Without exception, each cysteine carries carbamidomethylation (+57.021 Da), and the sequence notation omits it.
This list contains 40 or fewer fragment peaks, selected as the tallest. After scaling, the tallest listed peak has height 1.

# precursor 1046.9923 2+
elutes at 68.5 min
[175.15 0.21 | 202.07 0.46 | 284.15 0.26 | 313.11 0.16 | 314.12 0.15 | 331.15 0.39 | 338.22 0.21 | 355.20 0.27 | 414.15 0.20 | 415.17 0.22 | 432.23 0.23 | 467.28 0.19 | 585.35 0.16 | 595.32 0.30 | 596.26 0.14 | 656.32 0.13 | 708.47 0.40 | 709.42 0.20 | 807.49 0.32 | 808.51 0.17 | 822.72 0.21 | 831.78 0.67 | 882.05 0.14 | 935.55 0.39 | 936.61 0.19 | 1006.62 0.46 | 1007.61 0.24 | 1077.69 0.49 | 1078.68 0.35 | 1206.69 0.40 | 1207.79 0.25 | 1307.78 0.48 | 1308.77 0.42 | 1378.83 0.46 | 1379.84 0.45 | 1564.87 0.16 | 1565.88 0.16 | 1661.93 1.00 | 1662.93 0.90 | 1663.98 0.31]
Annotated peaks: y1 at 175.15 | b2 at 202.07 | b3-H2O at 313.11 | b3 at 331.15 | y2 at 338.22 | b4-H2O at 414.15 | b4-NH3 at 415.17 | b4 at 432.23 | y3 at 467.28 | y4 at 595.32 | y4 isotope at 596.26 | y5 at 708.47 | y5 isotope at 709.42 | y6 at 807.49 | y6 isotope at 808.51 | y15-H2O^2 at 822.72 | y15^2 at 831.78 | y16^2 at 882.05 | y7 at 935.55 | y7 isotope at 936.61 | y8 at 1006.62 | y8 isotope at 1007.61 | y9 at 1077.69 | y9 isotope at 1078.68 | y10 at 1206.69 | y10 isotope at 1207.79 | y11 at 1307.78 | y11 isotope at 1308.77 | y12 at 1378.83 | y12 isotope at 1379.84 | y14 at 1564.87 | y14 isotope at 1565.88 | y15 at 1661.93 | y15 isotope at 1662.93
Best match: NSETPGEATEAAQVLQEYR, probability 99%
Elemental formula: C87H137N25O35; Calculated mass: 2091.9709 Da; Share of listed intensity explained: 90%; Bond coverage: 16 of 18; Source protein: Kinesin motor domain-containing protein (TGME49_319710, S8FCV8); Order taken from the database: N1-S2, G6-E7

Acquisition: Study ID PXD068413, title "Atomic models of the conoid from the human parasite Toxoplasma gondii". The sample comes from Toxoplasma gondii. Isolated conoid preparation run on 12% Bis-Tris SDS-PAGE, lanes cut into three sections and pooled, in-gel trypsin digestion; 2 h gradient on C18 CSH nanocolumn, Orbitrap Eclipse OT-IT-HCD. Protease for the digest: trypsin. Mass spectrometer: Orbitrap Eclipse. Fragment masses are of low resolution, good to about 0.5 m/z.